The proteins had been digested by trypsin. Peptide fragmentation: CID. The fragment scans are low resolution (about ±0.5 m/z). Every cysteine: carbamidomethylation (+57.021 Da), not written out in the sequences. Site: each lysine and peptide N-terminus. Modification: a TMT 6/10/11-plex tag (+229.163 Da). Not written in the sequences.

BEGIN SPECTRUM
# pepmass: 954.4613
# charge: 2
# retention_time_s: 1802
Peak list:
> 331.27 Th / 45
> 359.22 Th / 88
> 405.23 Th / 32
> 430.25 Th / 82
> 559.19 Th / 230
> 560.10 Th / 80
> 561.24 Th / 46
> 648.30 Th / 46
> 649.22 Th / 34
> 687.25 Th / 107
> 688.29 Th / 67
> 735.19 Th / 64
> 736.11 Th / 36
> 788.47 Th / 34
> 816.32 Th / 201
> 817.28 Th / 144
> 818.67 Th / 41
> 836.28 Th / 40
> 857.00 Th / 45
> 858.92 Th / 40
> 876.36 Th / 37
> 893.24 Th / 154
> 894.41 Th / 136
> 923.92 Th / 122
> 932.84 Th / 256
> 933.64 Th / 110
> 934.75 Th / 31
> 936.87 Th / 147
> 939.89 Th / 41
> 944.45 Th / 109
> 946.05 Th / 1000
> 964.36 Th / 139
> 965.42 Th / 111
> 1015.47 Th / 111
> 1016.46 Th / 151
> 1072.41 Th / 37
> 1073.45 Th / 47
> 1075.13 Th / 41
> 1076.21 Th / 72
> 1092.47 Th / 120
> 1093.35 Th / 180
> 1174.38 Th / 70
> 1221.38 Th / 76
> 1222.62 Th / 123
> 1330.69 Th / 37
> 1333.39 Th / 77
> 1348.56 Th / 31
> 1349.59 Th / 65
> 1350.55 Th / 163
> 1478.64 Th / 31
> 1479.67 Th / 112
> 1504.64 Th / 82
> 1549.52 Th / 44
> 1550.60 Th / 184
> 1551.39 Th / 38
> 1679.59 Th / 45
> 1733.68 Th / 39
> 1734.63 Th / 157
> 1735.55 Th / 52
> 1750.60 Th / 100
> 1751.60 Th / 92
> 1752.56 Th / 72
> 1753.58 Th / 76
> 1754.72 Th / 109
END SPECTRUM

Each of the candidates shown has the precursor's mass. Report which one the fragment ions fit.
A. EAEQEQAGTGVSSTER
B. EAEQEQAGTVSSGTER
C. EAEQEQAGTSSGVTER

Answer: C
Matched b and y ions per candidate: 19 for A, 19 for B and 21 for C.

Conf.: very strong
Peak identities:
331.27  a1
359.22  b1
405.23  y3
430.25  b2
559.19  b3
560.10  b3 13C
561.24  y5
648.30  y6
687.25  b4
735.19  y7
736.11  y7 13C
816.32  b5
836.28  y8
876.36  y9-NH3
893.24  y9
944.45  b6
964.36  y10
1015.47  b7
1072.41  b8
1092.47  y11
1221.38  y12
1349.59  y13
1478.64  y14
1549.52  y15
1733.68  b15